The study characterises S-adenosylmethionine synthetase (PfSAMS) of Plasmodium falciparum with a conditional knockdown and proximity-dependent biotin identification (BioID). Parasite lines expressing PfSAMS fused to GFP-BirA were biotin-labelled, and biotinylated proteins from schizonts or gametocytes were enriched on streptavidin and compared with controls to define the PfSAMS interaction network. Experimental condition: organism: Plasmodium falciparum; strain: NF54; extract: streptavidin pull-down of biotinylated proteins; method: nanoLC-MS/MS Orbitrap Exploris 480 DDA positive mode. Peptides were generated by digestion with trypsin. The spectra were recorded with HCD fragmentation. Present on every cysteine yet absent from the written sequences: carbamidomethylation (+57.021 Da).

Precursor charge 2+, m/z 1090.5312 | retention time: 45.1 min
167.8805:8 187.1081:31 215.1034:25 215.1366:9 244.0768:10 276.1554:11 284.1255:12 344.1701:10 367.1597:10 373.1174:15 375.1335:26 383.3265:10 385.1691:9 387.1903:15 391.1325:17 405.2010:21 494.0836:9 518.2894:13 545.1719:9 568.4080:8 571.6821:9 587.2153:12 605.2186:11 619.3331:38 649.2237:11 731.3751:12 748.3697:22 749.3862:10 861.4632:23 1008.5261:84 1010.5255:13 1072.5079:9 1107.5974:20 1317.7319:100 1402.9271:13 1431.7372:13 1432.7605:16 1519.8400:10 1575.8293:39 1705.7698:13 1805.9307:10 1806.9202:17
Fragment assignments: [(187.1081, "a2"), (215.1034, "b2"), (276.1554, "y2"), (373.1174, "CTE-H2O internal"), (375.1335, "b3"), (387.1903, "y3-H2O"), (391.1325, "CTE internal"), (405.2010, "y3"), (518.2894, "y4"), (587.2153, "b5-H2O"), (605.2186, "b5"), (619.3331, "y5"), (748.3697, "y6"), (861.4632, "y7"), (1008.5261, "y8"), (1107.5974, "y9"), (1317.7319, "y11"), (1575.8293, "y14"), (1805.9307, "y16"), (1806.9202, "y16 13C")]
Proposed sequence: DVCTEGSNPLVFLETIEEK, secure, 99%
Chemical formula: C94H150N22O35S
Cleavages seen: 12 of 18
Precursor neutral mass: 2179.048 Da
Residues the ladder does not order: D1-V2, T4-E5, G6-N8, P9-L10, E18-K19